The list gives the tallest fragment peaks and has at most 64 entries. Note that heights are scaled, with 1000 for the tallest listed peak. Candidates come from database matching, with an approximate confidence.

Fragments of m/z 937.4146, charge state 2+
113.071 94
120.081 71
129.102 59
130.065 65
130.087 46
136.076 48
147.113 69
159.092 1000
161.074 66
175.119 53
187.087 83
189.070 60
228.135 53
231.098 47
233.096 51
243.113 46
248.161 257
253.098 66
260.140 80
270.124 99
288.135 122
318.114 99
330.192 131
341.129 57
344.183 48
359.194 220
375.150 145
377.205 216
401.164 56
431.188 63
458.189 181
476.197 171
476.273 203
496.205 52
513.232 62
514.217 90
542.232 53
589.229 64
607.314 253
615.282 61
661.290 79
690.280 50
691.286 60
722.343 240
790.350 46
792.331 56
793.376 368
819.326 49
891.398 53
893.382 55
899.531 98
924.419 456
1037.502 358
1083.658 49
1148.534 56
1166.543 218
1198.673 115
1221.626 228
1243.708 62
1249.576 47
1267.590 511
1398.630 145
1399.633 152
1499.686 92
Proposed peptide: GMWTMTELMADMVETK (prob. 0.99)
PTMs: none | Elemental formula: C79H128N18O26S4 | Error: +0.9 ppm | Explained intensity: 75% | Cleavages seen: 14 of 15 | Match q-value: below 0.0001 | Source protein: Malate synthase G (glcB, P9WK17) | Precursor neutral mass: 1872.815 Da | Order not fixed by the main ion series: G1-M2
Assignments: 129.102 is y1-H2O, 130.087 is y1-NH3, 147.113 is y1, 159.092 is imm(W), 161.074 is a2, 189.070 is b2, 231.098 is int TE, 233.096 is int TM, 248.161 is y2, 260.140 is int WT-CO, 270.124 is int WT-H2O, 288.135 is int WT, 318.114 is int MAD, 344.183 is int TEL, 359.194 is y3-H2O, 375.150 is b3, 377.205 is y3, 458.189 is b4-H2O, 476.197 is b4, 476.273 is y4, 589.229 is b5-H2O, 607.314 is y5, 690.280 is b6-H2O, 722.343 is y6, 793.376 is y7, 819.326 is b7-H2O, 924.419 is y8, 1037.502 is y9, 1148.534 is y10-H2O, 1166.543 is y10, 1249.576 is y11-H2O, 1267.590 is y11, 1398.630 is y12, 1399.633 is y12 isotope, 1499.686 is y13

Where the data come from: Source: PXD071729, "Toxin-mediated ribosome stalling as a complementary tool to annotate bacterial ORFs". The sample under study is from Mycobacterium tuberculosis H37Rv. Proteins were cut into peptides with trypsin. These spectra were measured on Orbitrap Eclipse.